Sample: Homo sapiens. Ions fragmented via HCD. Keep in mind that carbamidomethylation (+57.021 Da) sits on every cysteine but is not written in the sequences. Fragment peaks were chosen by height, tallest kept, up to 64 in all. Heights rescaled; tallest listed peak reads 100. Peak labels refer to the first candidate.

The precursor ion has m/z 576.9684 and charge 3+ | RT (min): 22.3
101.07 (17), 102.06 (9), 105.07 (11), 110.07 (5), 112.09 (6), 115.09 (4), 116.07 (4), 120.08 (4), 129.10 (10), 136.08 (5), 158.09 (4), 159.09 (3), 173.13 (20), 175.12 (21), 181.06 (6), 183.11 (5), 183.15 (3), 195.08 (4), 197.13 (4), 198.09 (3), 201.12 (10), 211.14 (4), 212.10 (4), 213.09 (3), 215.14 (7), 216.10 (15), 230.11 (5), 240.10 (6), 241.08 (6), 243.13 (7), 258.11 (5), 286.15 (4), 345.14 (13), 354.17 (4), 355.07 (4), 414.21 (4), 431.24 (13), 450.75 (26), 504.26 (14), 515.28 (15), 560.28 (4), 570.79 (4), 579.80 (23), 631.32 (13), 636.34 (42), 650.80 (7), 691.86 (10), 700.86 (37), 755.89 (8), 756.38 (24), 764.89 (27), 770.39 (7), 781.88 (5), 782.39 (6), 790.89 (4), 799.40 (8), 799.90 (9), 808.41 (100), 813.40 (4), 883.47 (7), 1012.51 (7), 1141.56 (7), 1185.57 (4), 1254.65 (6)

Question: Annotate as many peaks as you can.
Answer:
175.12  y1
431.24  y3
560.28  y4
631.32  y5
450.75  y7++
515.28  y8++
579.80  y9++
636.34  y10++
700.86  y11++
764.89  y12++
808.41  y13++
201.12  b2
158.09  y1-NH3
286.15  y2-NH3
414.21  y3-NH3
770.39  y6-NH3
883.47  y7-NH3
1012.51  y8-NH3
1141.56  y9-NH3
570.79  y9-H2O++
1254.65  y10-NH3
691.86  y11-H2O++
755.89  y12-H2O++
756.38  y12-NH3++
799.40  y13-H2O++
799.90  y13-NH3++
183.11  b2-H2O
173.13  a2
198.09  int(SQ-H2O)
215.14  int(EL-CO)
216.10  int(SQ)
230.11  int(QE-CO)
240.10  int(QE-H2O)
243.13  int(EL)
258.11  int(QE)
345.14  int(SQE)
101.07  imm Q
102.06  imm E
112.09  imm R-NH3

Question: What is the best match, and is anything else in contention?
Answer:
1. ISQELEELRAEQQR (firm)

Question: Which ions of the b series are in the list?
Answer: b2.